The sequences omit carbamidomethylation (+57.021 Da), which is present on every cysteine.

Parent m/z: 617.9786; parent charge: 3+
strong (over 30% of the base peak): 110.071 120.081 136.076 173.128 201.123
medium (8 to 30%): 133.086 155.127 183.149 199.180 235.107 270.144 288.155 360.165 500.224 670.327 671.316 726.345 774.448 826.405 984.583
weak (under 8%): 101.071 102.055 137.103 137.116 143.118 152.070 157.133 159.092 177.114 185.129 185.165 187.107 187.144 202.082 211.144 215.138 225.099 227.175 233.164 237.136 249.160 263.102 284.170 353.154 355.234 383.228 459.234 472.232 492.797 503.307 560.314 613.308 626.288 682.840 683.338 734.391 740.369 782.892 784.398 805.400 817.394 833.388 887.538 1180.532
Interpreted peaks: 360.165 = y3, 459.234 = y4, 671.316 = y6, 784.398 = y7, 1180.532 = y11, 626.288 = y12²⁺, 682.840 = y13²⁺, 726.345 = y14²⁺, 782.892 = y15²⁺, 826.405 = y16²⁺, 201.123 = b2, 288.155 = b3, 817.394 = y16-H2O²⁺, 270.144 = b3-H2O, 383.228 = b4-H2O, 173.128 = a2, 157.133 = int. LA-CO, 183.149 = int. LP-CO, 185.129 = int. LA, 211.144 = int. LP, 237.136 = int. VH, 110.071 = imm H, 120.081 = imm F, 683.338 = y13²⁺+i
Leading candidate: SLSLSLADSGHLPDVHGF
Confidence in the match: 99%
Alternative assignments: n/a
Modifications: none
Precursor error: -1.2 ppm
Protein: Plakophilin-3 (PKP3, Q9Y446)
Taxon: Homo sapiens

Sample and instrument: Sampled organism(s): Homo sapiens. Sample details: material: breast tumour tissue (FFPE) spiked with super-SILAC mix. Peptide fragmentation: HCD.